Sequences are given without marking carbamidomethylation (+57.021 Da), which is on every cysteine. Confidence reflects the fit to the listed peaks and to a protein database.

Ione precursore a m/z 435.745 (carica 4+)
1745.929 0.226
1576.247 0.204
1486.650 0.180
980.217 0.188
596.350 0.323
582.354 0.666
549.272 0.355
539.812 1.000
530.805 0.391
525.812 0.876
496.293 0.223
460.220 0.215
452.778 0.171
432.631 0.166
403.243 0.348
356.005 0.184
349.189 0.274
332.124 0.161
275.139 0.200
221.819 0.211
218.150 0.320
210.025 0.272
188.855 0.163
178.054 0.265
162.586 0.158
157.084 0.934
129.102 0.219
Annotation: 218.150 = y2, 349.189 = y3, 549.272 = y5, 275.139 = y5++, 403.243 = b7++, 452.778 = b8++, 496.293 = b9++, 539.812 = b10++, 596.350 = b11++, 129.102 = y1-H2O, 460.220 = y4-H2O, 530.805 = b10-H2O++
Assignment: ARLRPPNVSSLAEMAK (fairly confident, 90%)
PTMs: none; Molecular formula: C74H130N24O22S; Monoisotopic mass: 1738.9512 Da; Share of listed intensity explained: 45%; Backbone bonds with an ion: 7 of 15; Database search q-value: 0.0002; Observed mass: 1738.951 Da; Residues whose order the peaks leave open: A1-N7, A12-E13, A15-K16

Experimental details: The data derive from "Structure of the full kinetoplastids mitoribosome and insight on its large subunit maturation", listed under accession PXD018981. The study's record names Leishmania tarentolae and Trypanosoma cruzi cruzi. Enzymatic digestion was performed using trypsin. The instrument used was Q Exactive.